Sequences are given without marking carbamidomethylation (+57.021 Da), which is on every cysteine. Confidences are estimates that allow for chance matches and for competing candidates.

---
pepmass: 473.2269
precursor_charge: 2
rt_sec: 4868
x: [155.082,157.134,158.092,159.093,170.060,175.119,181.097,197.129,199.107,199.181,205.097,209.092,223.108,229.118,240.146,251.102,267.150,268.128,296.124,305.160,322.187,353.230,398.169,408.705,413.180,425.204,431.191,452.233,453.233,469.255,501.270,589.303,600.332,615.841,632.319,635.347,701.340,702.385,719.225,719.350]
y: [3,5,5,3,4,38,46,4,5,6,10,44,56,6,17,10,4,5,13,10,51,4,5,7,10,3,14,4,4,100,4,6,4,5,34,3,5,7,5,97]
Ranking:
- EPSYFFR - 0.99
Molecular formula: C46H60N10O12
Precursor error: +0.0 ppm
Intensity explained: 72%
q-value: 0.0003
Source protein: Methionine--tRNA ligase (metG, O67298)
Observed mass: 944.439 Da
Explained peaks: y1 (175.12); y2 (322.19); y3 (469.26); y4 (632.32); y5 (719.35); y6^2+ (408.71); y1-NH3 (158.09); y2-NH3 (305.16); y3-NH3 (452.23); y5-H2O (701.34); b2-H2O (209.09); b3-H2O (296.12); a2 (199.11); internal SY-CO (223.11); internal SY (251.10); internal SYF (398.17)

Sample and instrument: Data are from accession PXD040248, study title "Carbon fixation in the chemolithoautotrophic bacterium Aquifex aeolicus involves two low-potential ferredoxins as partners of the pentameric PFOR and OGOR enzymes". The biological source of the sample is Aquifex aeolicus. Enzymatic digestion was performed using trypsin. Spectra were recorded on Q Exactive using HCD fragmentation.